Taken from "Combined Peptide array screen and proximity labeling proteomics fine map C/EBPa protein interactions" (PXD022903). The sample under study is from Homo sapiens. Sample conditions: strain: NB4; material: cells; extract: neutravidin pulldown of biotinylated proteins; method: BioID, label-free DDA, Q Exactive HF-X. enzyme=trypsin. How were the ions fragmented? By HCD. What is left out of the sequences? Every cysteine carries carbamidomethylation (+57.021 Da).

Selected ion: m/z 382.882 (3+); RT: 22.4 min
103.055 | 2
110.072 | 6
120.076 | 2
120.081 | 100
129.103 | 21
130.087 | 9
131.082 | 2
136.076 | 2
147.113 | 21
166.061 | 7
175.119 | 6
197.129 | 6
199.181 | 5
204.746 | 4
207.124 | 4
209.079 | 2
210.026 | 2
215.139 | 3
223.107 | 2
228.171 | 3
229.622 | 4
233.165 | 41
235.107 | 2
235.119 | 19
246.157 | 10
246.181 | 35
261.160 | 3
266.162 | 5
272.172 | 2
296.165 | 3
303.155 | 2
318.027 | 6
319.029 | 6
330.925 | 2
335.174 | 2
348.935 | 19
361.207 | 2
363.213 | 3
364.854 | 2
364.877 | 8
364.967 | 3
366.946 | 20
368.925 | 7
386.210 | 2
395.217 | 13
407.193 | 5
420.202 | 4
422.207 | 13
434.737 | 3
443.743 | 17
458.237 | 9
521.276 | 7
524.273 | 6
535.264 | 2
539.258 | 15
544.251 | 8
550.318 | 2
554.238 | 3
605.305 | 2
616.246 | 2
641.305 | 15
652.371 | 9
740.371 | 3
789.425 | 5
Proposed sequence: FLPHKYDVK
Assignment confidence: high
Also possible: none close
Modifications: none
Molecular formula: C56H83N13O13
Calculated mass: 1145.6233 Da
Intensity explained: 65%
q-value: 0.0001
Protein's organism: Homo sapiens
Neutral mass: 1145.624 Da
Order not fixed by the main ion series: F1-L2
Peaks accounted for:
103.055 | 2 unassigned
110.072 | 6 imm H
120.076 | 2 unassigned
120.081 | 100 imm F
129.103 | 21 y1-18
130.087 | 9 y1-17
131.082 | 2 unassigned
136.076 | 2 imm Y
147.113 | 21 y1
166.061 | 7 unassigned
175.119 | 6 unassigned
197.129 | 6 unassigned
199.181 | 5 unassigned
204.746 | 4 unassigned
207.124 | 4 internal PH-28
209.079 | 2 unassigned
210.026 | 2 unassigned
215.139 | 3 unassigned
223.107 | 2 unassigned
228.171 | 3 y2-18
229.622 | 4 unassigned
233.165 | 41 a2
235.107 | 2 unassigned
235.119 | 19 internal PH
246.157 | 10 unassigned
246.181 | 35 y2
261.160 | 3 b2
266.162 | 5 internal HK
272.172 | 2 unassigned
296.165 | 3 y7^3
303.155 | 2 unassigned
318.027 | 6 unassigned
319.029 | 6 unassigned
330.925 | 2 unassigned
335.174 | 2 unassigned
348.935 | 19 unassigned
361.207 | 2 y3
363.213 | 3 internal PHK
364.854 | 2 unassigned
364.877 | 8 unassigned
364.967 | 3 unassigned
366.946 | 20 unassigned
368.925 | 7 unassigned
386.210 | 2 y6-18^2
395.217 | 13 y6^2
407.193 | 5 internal KYD
420.202 | 4 unassigned
422.207 | 13 unassigned
434.737 | 3 y7-18^2
443.743 | 17 y7^2
458.237 | 9 unassigned
521.276 | 7 unassigned
524.273 | 6 y4
535.264 | 2 unassigned
539.258 | 15 unassigned
544.251 | 8 internal HKYD
550.318 | 2 unassigned
554.238 | 3 unassigned
605.305 | 2 unassigned
616.246 | 2 unassigned
641.305 | 15 internal PHKYD
652.371 | 9 y5
740.371 | 3 internal PHKYDV
789.425 | 5 y6